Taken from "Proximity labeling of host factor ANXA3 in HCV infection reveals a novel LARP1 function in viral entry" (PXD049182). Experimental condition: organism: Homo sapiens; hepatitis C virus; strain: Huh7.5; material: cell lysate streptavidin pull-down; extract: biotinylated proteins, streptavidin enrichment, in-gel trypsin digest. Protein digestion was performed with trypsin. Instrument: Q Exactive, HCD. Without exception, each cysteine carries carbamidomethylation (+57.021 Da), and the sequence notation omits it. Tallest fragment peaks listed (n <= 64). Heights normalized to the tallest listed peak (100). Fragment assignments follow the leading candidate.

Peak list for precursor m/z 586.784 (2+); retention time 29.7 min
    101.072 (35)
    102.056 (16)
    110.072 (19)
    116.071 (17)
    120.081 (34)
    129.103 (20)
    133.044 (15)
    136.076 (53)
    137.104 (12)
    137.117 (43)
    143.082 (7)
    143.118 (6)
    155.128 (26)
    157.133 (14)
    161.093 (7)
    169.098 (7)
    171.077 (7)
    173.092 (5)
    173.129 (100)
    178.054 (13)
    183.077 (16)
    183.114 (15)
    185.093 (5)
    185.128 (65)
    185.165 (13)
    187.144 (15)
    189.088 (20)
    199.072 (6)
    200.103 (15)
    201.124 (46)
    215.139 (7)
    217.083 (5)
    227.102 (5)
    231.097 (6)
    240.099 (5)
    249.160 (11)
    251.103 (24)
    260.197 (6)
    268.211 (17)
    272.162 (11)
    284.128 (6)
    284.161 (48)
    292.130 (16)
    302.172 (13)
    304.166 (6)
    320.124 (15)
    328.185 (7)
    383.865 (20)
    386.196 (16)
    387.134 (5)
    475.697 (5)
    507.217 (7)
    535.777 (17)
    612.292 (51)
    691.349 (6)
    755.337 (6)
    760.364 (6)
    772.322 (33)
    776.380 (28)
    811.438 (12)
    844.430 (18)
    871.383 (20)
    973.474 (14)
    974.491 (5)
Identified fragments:
* 102.06 = E immonium
* 133.04 = C(cam) immonium
* 137.12 = y1-H2O
* 155.13 = y1
* 161.09 = a2
* 171.08 = b2-H2O
* 189.09 = b2
* 284.16 = b3-H2O
* 302.17 = b3
* 386.20 = y3
* 387.13 = int CPE
* 612.29 = y5
* 772.32 = y6
* 871.38 = y7
Candidate sequences:
1. STLVCPECAK[Label:13C(6)15N(2)] (99%)
Modifications: a heavy SILAC label on K10 | Molecular formula: C41[13C]6H81N11[15N]2O17S2 | Calculated mass: 1171.5457 Da | Share of listed intensity explained: 28% | Bond coverage: 6 of 9 | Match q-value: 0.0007 | Measured neutral mass: 1171.553 Da | Order not fixed by the main ion series: S1-T2, P6-E7, C8-A9